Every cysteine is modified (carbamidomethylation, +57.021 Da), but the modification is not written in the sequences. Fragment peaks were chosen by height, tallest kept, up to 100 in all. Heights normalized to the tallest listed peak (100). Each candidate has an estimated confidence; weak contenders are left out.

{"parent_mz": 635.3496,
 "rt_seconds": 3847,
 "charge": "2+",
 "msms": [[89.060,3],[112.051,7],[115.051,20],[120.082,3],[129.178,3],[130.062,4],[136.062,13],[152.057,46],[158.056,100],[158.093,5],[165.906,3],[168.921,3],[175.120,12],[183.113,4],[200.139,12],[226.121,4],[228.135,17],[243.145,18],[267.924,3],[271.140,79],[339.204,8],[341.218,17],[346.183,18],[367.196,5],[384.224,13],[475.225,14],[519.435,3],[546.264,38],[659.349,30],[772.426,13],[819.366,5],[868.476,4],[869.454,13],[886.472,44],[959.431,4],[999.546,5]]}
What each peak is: y(1) +R = 175.120; y(3) +NG = 346.183; y(4) +E = 475.225; y(5) +A = 546.264; y(6) +L = 659.349; y(7) +L = 772.426; y(8) +N = 886.472; y(9) +I = 999.546; b(1) +[Carbamyl]-N = 158.056; b(2) +L = 271.140; b(3) +I = 384.224; y(1)-17 = 158.093; y(8)-18 = 868.476; y(8)-17 = 869.454; b(3)-17 = 367.196; a(1) = 130.062; a(2) = 243.145; internal IN-28 = 200.139; internal IN = 228.135; internal LIN = 341.218
Proposed sequence: [Carbamyl]-NLINLLAENGR (confidence 99%)
Modified residues: carbamylation on the N-terminus
Molecular formula: C53H92N18O18
Mass error: +0.7 ppm
Share of listed intensity explained: 78%
Backbone bonds with an ion: 9 of 10

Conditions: The biological source of the sample is Homo sapiens. Conditions of this sample: material: lung tissue; clinical group: lung squamous cell carcinoma tumor; method: label-free LC-MS/MS, Q Exactive, basic reversed-phase fractionation; fraction: bRPLC fraction 05. Fragmentation method: HCD.